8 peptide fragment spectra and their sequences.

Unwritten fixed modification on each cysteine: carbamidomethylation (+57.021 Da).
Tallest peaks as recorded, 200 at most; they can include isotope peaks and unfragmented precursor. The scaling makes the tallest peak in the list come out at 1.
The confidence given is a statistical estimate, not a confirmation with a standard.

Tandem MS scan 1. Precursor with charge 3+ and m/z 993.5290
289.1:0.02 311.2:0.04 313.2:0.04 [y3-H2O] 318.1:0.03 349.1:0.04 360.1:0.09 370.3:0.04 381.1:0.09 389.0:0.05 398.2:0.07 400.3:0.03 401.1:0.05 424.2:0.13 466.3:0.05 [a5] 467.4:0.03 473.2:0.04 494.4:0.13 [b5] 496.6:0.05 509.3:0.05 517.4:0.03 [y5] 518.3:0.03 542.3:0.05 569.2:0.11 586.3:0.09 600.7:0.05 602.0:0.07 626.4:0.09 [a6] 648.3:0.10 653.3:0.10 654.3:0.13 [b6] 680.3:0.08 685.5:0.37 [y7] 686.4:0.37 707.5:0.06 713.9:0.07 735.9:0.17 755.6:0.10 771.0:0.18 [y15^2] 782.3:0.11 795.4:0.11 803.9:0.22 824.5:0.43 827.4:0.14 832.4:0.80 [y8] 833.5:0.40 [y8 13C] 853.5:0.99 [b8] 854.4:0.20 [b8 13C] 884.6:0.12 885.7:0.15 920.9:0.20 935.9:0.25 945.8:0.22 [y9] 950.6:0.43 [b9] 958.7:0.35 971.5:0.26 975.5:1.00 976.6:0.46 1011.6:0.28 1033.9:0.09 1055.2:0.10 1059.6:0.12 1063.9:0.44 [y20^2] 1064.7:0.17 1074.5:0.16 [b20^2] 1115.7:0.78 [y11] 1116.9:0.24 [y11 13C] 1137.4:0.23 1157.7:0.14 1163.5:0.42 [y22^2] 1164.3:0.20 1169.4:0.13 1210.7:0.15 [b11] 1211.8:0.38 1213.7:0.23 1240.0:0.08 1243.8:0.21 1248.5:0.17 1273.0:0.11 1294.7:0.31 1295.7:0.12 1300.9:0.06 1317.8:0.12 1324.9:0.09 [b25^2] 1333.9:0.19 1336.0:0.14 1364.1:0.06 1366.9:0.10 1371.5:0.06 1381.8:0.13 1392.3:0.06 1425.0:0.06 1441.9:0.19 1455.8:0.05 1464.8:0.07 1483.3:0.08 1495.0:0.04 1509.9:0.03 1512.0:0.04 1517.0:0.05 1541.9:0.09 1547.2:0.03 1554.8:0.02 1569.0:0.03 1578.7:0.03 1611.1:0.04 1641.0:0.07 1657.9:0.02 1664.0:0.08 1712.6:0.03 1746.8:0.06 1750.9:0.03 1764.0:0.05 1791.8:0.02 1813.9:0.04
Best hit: [Gln->pyro-Glu]-QVVALCQAPFLLDDPNVGLLFPADAIAK (90%)

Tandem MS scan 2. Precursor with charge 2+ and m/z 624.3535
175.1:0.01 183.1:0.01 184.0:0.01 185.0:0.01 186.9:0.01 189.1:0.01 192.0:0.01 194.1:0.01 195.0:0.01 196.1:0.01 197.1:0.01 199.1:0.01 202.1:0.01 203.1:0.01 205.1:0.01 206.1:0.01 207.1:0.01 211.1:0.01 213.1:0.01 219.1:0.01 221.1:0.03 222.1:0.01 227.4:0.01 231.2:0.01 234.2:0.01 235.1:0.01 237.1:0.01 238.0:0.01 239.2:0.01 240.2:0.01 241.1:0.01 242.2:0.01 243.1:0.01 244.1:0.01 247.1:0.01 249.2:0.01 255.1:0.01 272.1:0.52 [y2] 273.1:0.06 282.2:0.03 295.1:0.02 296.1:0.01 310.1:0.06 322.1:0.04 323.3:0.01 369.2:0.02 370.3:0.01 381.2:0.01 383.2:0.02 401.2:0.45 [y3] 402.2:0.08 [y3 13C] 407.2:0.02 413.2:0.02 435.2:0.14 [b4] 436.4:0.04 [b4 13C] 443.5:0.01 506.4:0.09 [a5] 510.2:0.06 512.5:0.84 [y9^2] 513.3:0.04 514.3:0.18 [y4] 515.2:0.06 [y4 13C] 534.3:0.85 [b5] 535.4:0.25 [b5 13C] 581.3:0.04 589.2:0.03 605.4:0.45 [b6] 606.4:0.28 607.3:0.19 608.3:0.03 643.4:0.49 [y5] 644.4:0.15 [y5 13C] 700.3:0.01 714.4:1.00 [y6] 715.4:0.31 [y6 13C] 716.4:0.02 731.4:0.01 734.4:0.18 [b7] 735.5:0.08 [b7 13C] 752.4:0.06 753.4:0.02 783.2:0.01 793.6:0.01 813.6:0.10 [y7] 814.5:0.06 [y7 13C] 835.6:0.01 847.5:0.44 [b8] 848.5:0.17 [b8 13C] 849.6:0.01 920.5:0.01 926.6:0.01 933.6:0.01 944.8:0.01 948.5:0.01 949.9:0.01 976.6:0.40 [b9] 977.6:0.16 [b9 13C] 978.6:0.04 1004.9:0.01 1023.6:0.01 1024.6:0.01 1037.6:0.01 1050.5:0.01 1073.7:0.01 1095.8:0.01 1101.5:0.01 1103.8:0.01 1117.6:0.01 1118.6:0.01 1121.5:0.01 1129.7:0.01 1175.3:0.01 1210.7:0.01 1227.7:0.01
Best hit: [Gln->pyro-Glu]-QIPLVAELEPR (99%)

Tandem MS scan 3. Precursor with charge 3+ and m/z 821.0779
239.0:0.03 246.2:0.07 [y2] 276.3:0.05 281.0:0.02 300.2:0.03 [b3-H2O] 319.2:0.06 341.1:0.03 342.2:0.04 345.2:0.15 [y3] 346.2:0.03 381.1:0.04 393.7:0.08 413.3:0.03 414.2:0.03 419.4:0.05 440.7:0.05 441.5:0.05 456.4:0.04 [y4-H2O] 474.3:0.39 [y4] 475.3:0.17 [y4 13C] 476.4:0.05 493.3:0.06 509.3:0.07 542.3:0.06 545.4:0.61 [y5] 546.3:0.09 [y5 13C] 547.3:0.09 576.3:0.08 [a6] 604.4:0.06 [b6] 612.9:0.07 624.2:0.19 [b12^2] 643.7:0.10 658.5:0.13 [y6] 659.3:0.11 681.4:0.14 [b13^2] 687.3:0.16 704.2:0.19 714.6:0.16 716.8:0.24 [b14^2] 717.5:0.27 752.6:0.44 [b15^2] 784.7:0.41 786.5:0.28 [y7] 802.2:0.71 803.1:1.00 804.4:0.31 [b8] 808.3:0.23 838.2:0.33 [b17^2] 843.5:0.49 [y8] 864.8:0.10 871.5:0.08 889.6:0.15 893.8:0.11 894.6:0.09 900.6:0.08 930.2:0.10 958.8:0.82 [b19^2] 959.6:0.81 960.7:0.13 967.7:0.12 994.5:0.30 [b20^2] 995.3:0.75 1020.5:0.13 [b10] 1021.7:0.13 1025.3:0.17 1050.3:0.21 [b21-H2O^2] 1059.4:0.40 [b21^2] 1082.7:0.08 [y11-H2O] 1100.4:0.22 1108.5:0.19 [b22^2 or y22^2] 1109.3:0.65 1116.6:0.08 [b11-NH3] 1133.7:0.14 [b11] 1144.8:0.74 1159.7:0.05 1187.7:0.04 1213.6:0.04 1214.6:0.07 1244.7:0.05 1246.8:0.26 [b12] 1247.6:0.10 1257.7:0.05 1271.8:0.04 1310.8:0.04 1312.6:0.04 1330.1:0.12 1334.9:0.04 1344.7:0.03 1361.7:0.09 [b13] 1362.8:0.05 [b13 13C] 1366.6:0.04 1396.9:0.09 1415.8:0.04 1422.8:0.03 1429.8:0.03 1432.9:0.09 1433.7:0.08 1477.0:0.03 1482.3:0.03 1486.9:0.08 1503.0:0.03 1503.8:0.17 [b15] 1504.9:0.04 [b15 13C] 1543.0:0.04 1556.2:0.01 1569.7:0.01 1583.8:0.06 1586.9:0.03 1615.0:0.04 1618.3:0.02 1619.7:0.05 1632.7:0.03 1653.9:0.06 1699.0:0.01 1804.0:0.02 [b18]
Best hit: FVATGQAETDLLDAADGQLAEVAR (99%)

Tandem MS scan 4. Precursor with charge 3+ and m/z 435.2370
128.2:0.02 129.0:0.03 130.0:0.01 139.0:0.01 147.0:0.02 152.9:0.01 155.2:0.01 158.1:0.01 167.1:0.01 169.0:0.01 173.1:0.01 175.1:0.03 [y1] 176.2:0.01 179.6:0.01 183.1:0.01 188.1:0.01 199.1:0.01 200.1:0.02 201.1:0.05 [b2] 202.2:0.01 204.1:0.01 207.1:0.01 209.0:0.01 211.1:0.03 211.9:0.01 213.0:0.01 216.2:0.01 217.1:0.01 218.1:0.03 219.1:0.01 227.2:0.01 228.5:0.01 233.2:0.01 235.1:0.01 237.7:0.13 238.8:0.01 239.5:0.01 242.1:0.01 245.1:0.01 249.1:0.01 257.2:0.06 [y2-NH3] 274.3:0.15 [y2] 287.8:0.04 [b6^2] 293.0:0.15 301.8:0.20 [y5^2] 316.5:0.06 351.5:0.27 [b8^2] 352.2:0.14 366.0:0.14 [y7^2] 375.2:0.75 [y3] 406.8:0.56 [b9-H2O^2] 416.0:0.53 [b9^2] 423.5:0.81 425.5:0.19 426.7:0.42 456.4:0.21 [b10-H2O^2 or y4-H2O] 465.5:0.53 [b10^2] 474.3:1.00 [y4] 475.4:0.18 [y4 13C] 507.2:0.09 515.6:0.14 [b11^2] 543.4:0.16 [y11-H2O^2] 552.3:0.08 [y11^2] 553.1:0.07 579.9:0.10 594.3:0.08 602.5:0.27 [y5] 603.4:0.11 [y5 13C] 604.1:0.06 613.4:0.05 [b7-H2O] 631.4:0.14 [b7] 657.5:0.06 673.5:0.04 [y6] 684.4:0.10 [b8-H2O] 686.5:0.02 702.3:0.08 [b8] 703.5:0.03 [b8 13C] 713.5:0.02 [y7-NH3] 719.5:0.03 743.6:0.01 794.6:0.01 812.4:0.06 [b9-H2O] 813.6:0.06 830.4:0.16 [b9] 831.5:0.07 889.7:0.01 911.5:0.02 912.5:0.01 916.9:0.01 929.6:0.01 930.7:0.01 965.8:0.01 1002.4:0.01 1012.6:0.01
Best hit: VTNTGTGAQVTVR (99%)

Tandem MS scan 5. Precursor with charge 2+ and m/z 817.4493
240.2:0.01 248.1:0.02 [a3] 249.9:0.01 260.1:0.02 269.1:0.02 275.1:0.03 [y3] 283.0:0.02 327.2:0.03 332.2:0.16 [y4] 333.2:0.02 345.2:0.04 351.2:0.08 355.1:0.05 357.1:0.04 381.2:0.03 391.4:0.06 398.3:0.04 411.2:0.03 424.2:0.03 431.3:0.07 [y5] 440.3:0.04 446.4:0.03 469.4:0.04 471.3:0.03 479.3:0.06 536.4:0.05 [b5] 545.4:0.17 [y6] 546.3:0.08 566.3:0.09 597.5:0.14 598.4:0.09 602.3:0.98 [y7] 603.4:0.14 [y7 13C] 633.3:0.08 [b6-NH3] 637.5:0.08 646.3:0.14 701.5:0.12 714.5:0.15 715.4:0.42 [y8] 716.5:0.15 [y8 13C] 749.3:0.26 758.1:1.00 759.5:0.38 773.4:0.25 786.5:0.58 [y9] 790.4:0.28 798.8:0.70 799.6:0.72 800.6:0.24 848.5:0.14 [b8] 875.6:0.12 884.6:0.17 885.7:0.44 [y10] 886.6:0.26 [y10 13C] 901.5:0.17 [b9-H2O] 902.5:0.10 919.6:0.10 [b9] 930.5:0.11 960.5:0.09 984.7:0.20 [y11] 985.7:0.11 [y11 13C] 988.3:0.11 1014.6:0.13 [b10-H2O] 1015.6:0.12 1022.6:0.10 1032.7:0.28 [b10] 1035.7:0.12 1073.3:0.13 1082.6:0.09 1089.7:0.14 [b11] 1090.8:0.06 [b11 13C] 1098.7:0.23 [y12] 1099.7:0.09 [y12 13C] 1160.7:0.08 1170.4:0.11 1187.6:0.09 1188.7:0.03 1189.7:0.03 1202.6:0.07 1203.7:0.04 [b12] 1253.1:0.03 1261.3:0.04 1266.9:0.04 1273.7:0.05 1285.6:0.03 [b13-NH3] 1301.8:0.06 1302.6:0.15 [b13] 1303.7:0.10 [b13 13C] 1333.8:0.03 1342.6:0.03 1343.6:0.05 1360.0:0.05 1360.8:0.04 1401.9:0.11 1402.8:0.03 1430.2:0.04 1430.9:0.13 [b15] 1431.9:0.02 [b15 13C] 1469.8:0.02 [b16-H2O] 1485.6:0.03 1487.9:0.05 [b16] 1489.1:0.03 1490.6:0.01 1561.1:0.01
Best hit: SSTFLNVVALGNVGAGK (99%)

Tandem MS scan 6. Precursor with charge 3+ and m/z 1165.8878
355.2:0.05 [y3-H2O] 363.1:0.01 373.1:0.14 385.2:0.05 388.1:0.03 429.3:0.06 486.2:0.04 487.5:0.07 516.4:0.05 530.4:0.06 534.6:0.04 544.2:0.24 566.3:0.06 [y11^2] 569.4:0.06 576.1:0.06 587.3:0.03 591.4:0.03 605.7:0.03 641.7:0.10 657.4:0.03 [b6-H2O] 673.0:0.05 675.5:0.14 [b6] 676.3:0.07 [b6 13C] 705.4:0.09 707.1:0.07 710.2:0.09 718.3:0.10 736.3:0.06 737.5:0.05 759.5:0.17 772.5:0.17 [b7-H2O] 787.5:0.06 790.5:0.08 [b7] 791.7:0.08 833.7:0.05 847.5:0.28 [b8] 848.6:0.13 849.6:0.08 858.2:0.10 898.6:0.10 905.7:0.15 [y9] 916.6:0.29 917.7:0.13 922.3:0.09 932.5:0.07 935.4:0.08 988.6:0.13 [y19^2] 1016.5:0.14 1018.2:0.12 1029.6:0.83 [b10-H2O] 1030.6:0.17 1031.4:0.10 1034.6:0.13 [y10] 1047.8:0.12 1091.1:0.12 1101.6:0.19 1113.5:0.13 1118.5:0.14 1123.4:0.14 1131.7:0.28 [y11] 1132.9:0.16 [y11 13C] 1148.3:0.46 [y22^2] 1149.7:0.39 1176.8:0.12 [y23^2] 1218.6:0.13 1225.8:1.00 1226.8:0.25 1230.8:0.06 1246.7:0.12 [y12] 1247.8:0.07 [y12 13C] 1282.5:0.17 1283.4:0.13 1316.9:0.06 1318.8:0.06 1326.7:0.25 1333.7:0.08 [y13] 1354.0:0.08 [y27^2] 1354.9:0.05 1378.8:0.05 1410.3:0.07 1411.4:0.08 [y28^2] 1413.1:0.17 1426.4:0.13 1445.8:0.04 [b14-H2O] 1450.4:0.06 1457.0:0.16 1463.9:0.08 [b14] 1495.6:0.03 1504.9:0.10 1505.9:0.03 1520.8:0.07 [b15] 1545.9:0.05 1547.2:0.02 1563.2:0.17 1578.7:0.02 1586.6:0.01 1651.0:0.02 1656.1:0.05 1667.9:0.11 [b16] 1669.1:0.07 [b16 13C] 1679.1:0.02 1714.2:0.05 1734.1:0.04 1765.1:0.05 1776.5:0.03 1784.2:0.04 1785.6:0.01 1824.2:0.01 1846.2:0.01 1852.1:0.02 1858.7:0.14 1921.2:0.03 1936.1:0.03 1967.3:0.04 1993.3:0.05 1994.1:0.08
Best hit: [Gln->pyro-Glu]-QSLSYLDGSLPGDFGFDPLGLSDPEGTGGFIEPK (99%)

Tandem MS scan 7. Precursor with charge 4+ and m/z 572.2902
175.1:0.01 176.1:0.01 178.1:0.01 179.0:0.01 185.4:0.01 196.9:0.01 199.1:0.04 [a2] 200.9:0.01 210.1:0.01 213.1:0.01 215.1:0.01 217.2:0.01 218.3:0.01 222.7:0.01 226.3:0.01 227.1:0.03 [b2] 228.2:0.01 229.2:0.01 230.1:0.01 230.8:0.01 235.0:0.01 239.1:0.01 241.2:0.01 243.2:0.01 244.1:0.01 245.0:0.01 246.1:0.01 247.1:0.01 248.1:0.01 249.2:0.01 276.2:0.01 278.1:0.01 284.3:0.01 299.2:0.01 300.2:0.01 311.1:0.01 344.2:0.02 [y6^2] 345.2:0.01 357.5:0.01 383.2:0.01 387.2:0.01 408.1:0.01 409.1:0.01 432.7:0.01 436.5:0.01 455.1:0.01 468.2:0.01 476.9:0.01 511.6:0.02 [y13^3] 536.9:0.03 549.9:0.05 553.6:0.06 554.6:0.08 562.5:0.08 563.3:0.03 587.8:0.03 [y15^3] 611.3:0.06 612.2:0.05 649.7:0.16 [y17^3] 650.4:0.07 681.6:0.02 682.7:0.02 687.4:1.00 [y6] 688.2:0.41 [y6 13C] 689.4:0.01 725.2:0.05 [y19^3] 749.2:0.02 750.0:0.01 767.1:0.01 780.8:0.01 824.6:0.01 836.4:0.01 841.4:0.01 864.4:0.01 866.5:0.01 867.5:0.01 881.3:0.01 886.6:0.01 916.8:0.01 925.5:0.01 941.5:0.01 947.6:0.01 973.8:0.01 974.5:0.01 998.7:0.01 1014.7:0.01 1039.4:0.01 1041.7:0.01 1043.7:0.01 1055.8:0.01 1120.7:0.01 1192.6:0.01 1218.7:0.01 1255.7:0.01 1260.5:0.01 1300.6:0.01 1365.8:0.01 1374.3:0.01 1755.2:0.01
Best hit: IILDALDECERSPSPGETKR (90%)

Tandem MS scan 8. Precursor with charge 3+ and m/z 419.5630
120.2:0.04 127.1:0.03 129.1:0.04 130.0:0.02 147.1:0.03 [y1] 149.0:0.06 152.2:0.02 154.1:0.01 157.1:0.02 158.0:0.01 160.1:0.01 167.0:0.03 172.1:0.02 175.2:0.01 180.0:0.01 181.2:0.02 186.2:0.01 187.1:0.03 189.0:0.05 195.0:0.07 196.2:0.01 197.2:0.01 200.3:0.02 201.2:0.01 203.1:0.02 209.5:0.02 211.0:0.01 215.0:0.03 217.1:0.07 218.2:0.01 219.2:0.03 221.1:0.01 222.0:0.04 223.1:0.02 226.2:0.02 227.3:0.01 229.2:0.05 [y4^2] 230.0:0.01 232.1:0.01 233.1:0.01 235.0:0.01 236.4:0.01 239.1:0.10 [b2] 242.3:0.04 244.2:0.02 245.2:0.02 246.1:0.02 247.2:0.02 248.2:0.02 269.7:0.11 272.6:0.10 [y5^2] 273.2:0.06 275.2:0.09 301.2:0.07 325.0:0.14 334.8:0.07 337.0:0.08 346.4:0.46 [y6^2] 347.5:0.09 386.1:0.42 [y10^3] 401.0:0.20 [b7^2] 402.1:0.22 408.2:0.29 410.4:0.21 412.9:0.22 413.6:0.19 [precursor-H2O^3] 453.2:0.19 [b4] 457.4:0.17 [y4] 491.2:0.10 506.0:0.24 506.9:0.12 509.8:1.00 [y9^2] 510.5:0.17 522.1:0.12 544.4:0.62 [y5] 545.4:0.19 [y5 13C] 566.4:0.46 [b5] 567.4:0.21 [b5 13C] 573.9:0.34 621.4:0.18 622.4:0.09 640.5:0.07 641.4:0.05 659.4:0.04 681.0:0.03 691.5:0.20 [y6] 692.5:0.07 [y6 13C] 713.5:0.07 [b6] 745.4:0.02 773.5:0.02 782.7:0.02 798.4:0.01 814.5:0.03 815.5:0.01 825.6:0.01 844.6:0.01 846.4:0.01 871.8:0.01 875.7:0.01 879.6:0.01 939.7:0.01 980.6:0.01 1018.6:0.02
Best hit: THDVIFSGRPK (99%)

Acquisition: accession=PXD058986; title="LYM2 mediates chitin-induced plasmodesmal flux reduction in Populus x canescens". Material from Populus tremula x Populus alba was analysed. Cleavage enzyme: trypsin. Note that the instrument was LTQ Orbitrap Velos. Low-resolution MS/MS; allow 0.5 m/z on fragment masses.